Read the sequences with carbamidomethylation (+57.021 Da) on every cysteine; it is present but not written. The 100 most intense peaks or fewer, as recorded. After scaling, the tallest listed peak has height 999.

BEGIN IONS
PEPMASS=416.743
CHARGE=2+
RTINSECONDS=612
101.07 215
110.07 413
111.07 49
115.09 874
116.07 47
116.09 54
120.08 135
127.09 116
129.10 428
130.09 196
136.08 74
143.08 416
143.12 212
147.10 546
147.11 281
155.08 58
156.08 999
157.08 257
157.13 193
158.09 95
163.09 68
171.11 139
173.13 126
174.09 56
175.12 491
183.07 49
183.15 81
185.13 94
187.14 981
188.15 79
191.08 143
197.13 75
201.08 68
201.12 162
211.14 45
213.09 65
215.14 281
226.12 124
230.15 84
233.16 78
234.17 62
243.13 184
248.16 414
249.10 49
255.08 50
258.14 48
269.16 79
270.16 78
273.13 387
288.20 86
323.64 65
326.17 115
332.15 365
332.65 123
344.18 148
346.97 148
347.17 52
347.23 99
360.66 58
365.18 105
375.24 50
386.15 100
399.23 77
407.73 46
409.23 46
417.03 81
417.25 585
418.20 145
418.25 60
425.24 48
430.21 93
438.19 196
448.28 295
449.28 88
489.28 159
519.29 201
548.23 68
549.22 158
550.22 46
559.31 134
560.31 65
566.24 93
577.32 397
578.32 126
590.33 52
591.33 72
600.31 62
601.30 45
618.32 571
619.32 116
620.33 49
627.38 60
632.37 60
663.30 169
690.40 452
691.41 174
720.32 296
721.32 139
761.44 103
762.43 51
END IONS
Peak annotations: y1 +K at 147.11 | y2 +T at 248.16 | y3 +V at 347.23 | y4 +T at 448.28 | y5 +E at 577.32 | y6 +L at 690.40 | y7 +A at 761.44 | b2 +AA at 143.08 | y1-H2O at 129.10 | y1-NH3 at 130.09 | y2-H2O at 230.15 | y5-H2O at 559.31 | a2 at 115.09 | prec-H2O^2+ at 407.73 | internal LET-H2O at 326.17 | internal LET at 344.18 | a2 iso1 at 116.09 | y4 iso1 at 449.28 | y5-H2O iso1 at 560.31 | y5 iso1 at 578.32 | y6 iso1 at 691.41 | y7 iso1 at 762.43
Top hit: AALETVTK
Confidence in the match: confident
Modifications: none
Bonds covered: 7 of 7
Precursor neutral mass: 831.471 Da
Cleavage: one end was not made by the enzyme
Order not fixed by the main ion series: none

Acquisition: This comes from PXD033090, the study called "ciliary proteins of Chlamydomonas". This sample is of Chlamydomonas reinhardtii origin. Enzyme: trypsin. Recorded with HCD fragmentation (instrument: Q Exactive HF).